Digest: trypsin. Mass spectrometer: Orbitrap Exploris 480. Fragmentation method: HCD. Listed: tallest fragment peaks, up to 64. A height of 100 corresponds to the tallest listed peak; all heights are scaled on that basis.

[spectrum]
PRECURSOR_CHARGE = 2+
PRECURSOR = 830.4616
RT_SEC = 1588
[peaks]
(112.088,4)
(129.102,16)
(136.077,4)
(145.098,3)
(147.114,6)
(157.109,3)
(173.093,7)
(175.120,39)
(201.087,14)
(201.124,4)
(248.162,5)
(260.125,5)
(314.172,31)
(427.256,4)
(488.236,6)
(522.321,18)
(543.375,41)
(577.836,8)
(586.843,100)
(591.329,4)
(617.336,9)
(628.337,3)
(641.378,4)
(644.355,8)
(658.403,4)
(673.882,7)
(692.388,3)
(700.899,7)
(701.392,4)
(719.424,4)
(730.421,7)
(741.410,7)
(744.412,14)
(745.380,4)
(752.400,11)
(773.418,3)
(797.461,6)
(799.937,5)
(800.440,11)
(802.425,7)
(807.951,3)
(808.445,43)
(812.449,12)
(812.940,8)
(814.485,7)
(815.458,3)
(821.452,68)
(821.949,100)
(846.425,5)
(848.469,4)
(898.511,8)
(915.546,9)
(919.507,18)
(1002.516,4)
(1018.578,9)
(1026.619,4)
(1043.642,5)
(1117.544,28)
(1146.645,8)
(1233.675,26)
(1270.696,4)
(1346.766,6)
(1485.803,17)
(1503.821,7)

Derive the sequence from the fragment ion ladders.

Precursor: m/z 830.4616; charge: 2+; neutral mass: 1658.909 Da.

The y series goes from the C-terminus, and its starting value is water plus a proton (19.018):
y1 147.114: +128.096 = K
y2 248.162: +101.048 = T
y(n) 591.329: +343.167 = an unresolved gap
y(n) 719.424: +128.095 = K
y(n) 848.469: +129.045 = E
y(n) 919.507: +71.038 = A
y(n) 1018.578: +99.071 = V
y(n) 1146.645: +128.067 = Q
y(n) 1233.675: +87.030 = S
y(n) 1346.766: +113.091 = L/I
From the final y ion to the whole peptide (MH+): 313.15 = an unresolved gap

b ions, from the N-terminus, starting at a proton (1.007):
b2 201.087: +200.080 = a mass that would fit A + E, or C + P
b3 314.172: +113.085 = L/I
b4 427.256: +113.084 = L/I
b(n) 741.410: +314.154 = a mass that would fit Q + W
b(n) 812.449: +71.039 = A

Sequence with mass gaps: (200.080 Da)LLSQVAEK(343.167 Da)TK. Each L may be isoleucine.

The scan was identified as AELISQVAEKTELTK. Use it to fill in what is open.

AE weighs 200.080, for the gap of 200.080.
TEL weighs 343.174, for the gap of 343.167.
Total: 1658.909 Da calculated, 1658.909 Da from the precursor.

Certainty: 0.90
Assigned peaks: 129.102 -> y1-H2O, 147.114 -> y1, 173.093 -> a2, 201.087 -> b2, 201.124 -> internal IS, 248.162 -> y2, 314.172 -> b3, 427.256 -> b4, 488.236 -> internal EKTE, 591.329 -> y5, 617.336 -> y11++, 673.882 -> y12++, 719.424 -> y6, 730.421 -> y13++, 741.410 -> b7, 812.449 -> b8, 821.452 -> prec-H2O++, 821.949 -> prec-NH3++, 848.469 -> y7, 919.507 -> y8, 1018.578 -> y9, 1146.645 -> y10, 1233.675 -> y11, 1346.766 -> y12